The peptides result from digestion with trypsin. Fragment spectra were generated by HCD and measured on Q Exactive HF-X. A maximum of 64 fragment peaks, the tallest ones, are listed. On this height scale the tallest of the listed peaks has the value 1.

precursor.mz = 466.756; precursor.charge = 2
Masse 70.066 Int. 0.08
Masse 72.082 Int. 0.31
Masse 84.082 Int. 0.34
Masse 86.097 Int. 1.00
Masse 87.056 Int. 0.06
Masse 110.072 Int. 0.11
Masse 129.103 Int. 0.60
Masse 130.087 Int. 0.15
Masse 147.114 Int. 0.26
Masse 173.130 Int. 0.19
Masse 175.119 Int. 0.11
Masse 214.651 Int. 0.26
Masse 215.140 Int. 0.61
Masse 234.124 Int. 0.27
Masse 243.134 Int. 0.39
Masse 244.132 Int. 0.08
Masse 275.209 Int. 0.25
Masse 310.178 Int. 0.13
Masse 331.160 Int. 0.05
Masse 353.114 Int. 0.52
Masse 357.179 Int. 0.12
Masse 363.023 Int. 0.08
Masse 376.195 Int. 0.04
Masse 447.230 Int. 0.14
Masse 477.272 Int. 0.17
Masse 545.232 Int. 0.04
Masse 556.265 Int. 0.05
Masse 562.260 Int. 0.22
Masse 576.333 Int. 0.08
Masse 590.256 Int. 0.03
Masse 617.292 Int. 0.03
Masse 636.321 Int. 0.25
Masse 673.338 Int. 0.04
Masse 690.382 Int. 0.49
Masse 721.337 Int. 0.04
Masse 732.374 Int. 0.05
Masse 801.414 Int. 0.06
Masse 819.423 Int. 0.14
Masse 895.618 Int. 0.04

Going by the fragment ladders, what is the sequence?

The precursor sits at m/z 466.756 with charge 2+, so the neutral mass is 931.497 Da.

y ladder from the C-terminus, baseline water + proton = 19.018:
y1 147.114: +128.096 = K
y2 275.209: +128.095 = K
y4 477.272: +202.063 = a gap, perhaps A + M, or C + V, or D + S
y5 576.333: +99.061 = V
y6 690.382: +114.049 = N
y7 819.423: +129.041 = E
Subtract the last y ion from the whole peptide (MH+): 113.08 = L/I

b series (read from the N-terminus; start 1.007, a proton):
b2 243.134: +242.127 = a gap, perhaps E + L/I, or K + N
b3 357.179: +114.045 = N

Putting the steps together: LENV[202.063 Da]KK. This is not a full sequence. L stands for leucine or isoleucine, which have the same mass.

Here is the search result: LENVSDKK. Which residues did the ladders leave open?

SD accounts for the 202.063 gap (calc. 202.059).
Peptide mass: 931.497 Da (calculated).

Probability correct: 0.99
Explained peaks: 72.082 -> imm(V); 84.082 -> imm(K-NH3); 86.097 -> imm(L/I); 87.056 -> imm(N); 129.103 -> y1-H2O; 130.087 -> y1-NH3; 147.114 -> y1; 215.140 -> a2; 243.134 -> b2; 244.132 -> int(DK); 275.209 -> y2; 331.160 -> int(SDK); 357.179 -> b3; 477.272 -> y4; 576.333 -> y5; 690.382 -> y6; 801.414 -> y7-H2O; 819.423 -> y7